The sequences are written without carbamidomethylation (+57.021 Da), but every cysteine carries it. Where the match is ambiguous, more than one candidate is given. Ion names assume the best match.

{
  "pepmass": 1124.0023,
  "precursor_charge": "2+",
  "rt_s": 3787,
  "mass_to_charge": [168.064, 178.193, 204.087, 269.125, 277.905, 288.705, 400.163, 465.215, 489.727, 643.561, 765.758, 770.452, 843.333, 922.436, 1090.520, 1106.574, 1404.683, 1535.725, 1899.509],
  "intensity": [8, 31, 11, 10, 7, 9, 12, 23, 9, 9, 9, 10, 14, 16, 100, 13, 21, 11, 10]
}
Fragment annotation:
| m/z | ion |
|---|---|
| 1090.520 | y10 |
| 465.215 | y4 |
| 1404.683 | y14 |
| 922.436 | y8 |
| 843.333 | b8 |
| 1535.725 | y15 |
| 269.125 | int PGN |
Putative peptide: (ac)-GTQDPGNMGTGVPASEQISCAK
Assignment confidence: low, 60%
Precursor neutral mass: 2245.990 Da

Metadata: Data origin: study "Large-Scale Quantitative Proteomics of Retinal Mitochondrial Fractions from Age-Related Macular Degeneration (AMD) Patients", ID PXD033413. The biological material was derived from Homo sapiens. The sample: material: retinal pigment epithelium, organelle-enriched fraction; clinical group: no AMD (Minnesota Grading System stage 1). Proteolytic enzyme: trypsin. Mass spectrometer used: Orbitrap Fusion Lumos.